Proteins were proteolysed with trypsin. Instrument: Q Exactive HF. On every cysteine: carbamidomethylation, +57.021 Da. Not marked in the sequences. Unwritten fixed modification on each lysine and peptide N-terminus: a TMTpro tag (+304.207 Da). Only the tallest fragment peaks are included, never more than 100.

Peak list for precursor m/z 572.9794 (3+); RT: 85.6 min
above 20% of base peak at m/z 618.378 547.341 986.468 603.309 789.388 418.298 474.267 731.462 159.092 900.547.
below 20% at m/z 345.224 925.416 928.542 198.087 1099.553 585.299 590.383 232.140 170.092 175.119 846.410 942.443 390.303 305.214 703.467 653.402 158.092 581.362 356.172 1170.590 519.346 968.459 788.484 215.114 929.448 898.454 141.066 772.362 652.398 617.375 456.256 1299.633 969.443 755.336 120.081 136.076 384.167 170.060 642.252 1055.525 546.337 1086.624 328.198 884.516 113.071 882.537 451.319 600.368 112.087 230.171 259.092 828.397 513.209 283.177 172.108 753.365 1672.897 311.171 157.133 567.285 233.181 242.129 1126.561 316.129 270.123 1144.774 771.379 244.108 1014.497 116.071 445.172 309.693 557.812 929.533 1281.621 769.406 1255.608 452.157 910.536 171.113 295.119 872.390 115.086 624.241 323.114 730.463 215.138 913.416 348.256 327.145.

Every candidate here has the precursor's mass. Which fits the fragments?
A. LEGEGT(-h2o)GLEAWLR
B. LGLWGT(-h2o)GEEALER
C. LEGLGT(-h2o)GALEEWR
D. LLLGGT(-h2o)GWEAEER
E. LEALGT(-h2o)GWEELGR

E, peptide LEALGT(-h2o)GWEELGR. Count of matched b and y ions: 5 for A, 3 for B, 5 for C, 3 for D and 18 for E.

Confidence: 90%
Ion assignments:
* 175.119 = y1
* 232.140 = y2
* 345.224 = y3
* 474.267 = y4
* 603.309 = y5
* 789.388 = y6
* 846.410 = y7
* 929.448 = y8
* 986.468 = y9
* 1099.553 = y10
* 1170.590 = y11
* 1299.633 = y12
* 418.298 = b1
* 547.341 = b2
* 618.378 = b3
* 731.462 = b4
* 788.484 = b5
* 928.542 = b7
* 158.092 = y1-NH3
* 215.114 = y2-NH3
* 328.198 = y3-NH3
* 456.256 = y4-H2O
* 585.299 = y5-H2O
* 771.379 = y6-H2O
* 772.362 = y6-NH3
* 828.397 = y7-H2O
* 968.459 = y9-H2O
* 969.443 = y9-NH3
* 1281.621 = y12-H2O
* 600.368 = b3-H2O
* 910.536 = b7-H2O
* 390.303 = a1
* 519.346 = a2
* 590.383 = a3
* 703.467 = a4
* 900.547 = a7
* 113.071 = internal GT(-h2o)-CO
* 141.066 = internal GT(-h2o)
* 171.113 = internal LG
* 198.087 = internal GT(-h2o)G
* 244.108 = internal GW
* 259.092 = internal EE
* 311.171 = internal LGT(-h2o)G
* 316.129 = internal WE
* 327.145 = internal T(-h2o)GW
* 384.167 = internal GT(-h2o)GW
* 445.172 = internal WEE
* 112.087 = imm(R-NH3)
* 159.092 = imm(W)
* 305.214 = tag ion